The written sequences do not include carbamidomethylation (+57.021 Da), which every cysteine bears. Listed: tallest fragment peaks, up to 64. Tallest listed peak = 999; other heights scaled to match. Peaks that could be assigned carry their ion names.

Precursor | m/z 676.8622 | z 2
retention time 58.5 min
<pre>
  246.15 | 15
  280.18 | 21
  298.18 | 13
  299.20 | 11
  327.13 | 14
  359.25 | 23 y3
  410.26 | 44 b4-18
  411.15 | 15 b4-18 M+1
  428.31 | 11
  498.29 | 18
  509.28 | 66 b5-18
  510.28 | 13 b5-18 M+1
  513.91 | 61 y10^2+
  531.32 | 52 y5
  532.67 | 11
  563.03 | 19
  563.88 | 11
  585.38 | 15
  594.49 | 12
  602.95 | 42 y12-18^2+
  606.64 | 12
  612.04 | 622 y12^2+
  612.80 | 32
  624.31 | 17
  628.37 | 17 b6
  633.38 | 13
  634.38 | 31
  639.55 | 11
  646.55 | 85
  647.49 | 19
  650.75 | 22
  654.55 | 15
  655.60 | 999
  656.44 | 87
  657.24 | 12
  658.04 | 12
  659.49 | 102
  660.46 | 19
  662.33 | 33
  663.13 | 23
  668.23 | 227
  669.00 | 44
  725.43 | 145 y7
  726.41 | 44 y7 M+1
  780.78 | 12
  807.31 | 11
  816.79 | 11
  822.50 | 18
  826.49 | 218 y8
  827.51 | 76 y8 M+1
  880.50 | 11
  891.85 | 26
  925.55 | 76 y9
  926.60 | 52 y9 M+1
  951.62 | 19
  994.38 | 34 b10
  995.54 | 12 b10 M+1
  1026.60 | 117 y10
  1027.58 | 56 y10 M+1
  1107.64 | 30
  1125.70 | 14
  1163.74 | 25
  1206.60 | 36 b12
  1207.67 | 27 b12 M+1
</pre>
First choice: [+43.0058]-SPVTVTGHGDIVK [fair, 80%]

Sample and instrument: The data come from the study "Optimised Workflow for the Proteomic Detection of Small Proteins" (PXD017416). The material is from Bacillus subtilis subsp. subtilis str. 168. Sample details: strain: 168 trp+; material: cells; extract: Lys-C digest; method: LTQ Orbitrap Elite, CID. Fragmented using CID. Low-resolution MS/MS; allow 0.5 m/z on fragment masses.